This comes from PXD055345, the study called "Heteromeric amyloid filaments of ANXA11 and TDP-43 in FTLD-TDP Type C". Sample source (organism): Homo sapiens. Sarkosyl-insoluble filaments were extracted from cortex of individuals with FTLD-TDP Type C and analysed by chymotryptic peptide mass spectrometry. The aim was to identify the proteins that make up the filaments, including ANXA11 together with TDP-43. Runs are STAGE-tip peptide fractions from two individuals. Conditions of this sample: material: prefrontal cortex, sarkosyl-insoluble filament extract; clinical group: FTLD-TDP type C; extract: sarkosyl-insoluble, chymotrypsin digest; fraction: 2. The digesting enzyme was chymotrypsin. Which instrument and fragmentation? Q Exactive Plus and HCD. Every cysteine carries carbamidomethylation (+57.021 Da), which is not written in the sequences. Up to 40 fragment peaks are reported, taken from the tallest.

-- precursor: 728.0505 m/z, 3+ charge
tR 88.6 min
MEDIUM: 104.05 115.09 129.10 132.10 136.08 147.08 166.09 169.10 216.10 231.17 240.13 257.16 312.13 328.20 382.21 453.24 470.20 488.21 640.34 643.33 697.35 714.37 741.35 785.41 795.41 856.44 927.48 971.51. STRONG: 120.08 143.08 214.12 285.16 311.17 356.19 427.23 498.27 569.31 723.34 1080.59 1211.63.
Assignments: 104.05 -> immonium M | 115.09 -> a2 | 132.10 -> y1 | 143.08 -> b2 | 214.12 -> b3 | 216.10 -> NT internal | 231.17 -> y2 | 257.16 -> a4 | 285.16 -> b4 | 328.20 -> a5 | 356.19 -> b5 | 427.23 -> b6 | 498.27 -> b7 | 569.31 -> b8 | 640.34 -> b9 | 971.51 -> y11 | 1080.59 -> b14 | 1211.63 -> b15
Best match: AAAAAAAAAAGRVGMPGVSAGGNTVL
Estimated probability: 90%
Molecular formula: C91H156N30O30S; Calculated monoisotopic mass: 2181.1324 Da; Precursor mass error: -1.3 ppm; Intensity explained: 61%; Protein match: Polypyrimidine tract-binding protein 2 (PTBP2, Q9UKA9); Residues: 315-340; Neutral mass: 2181.130 Da; Order taken from the database: A10-G14, P16-T24